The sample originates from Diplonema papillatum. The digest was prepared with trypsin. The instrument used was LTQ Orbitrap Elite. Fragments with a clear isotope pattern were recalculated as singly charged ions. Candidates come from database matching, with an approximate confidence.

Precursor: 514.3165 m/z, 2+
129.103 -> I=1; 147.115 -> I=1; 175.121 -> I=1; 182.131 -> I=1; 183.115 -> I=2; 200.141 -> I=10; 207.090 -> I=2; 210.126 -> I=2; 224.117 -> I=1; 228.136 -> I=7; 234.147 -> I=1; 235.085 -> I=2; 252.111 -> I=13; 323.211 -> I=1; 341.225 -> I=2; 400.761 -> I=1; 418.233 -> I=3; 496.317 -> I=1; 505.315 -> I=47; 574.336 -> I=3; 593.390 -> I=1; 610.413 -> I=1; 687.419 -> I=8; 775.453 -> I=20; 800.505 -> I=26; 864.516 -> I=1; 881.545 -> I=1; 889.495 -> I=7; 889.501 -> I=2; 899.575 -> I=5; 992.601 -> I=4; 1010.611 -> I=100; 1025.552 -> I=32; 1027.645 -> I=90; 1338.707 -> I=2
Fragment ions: 147.115 [y1 +K] | 234.147 [y2 +S] | 418.233 [y4 +PS] | 574.336 [y5 +R] | 687.419 [y6 +L] | 800.505 [y7 +L] | 400.761 [y7++] | 899.575 [y8 +V] | 228.136 [b2 +QV] | 341.225 [b3 +L] | 610.413 [b5 +LR] | 129.103 [y1-H2O] | 210.126 [b2-H2O] | 323.211 [b3-H2O] | 593.390 [b5-NH3] | 200.141 [a2] | 505.315 [prec-H2O++]
Top hit: QVLLRPSSK (0.99)
Modifications: none
Formula: C45H82N14O13
Calculated monoisotopic mass: 1026.6186 Da
Matched intensity: 30%
Backbone bonds with an ion: 7 of 8
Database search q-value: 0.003
From protein: Rps22-like protein (D9YM20)
Location: 16-24